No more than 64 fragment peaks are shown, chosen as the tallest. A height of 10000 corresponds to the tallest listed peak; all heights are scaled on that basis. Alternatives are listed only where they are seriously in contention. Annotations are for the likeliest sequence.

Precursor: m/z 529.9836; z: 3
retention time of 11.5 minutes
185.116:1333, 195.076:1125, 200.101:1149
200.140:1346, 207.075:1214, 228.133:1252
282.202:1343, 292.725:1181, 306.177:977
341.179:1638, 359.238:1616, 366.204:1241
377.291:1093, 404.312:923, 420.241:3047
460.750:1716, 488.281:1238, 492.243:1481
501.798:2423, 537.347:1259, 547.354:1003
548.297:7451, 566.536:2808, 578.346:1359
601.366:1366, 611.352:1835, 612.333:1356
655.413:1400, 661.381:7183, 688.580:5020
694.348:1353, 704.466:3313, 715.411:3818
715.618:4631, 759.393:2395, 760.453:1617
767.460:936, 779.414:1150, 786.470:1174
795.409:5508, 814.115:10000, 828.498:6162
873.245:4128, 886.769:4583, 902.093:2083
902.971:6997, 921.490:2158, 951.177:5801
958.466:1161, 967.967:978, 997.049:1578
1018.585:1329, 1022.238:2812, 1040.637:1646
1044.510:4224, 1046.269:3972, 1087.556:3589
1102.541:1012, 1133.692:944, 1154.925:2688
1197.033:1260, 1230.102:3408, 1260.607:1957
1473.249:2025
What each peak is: 359.24 (y(3)+); 488.28 (y(4)+); 601.37 (y(5)+); 715.41 (y(6)+); 828.50 (y(7)+); 1040.64 (y(9)+); 420.24 (b(1)+); 548.30 (b(2)+); 661.38 (b(3)+); 760.45 (b(4)+)
Interpretation: (tmtpro)-DQLVLNIEALR (0.99)
Modified residues: a TMTpro tag on the N-terminus; Calculated monoisotopic mass: 1586.9316 Da; Matched intensity: 22%; Backbone bonds with an ion: 8 of 10; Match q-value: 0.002; Stretches of unproven order: A9-R11

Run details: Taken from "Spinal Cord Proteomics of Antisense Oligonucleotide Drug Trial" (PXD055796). Sampled organism(s): Homo sapiens. Sample conditions: run type: fraction series; material: spinal cord tissue; extract: high-pH reversed-phase peptide fraction; fraction: 86. Digestion protease: trypsin. Acquisition details: instrument Orbitrap Astral, fragmentation HCD.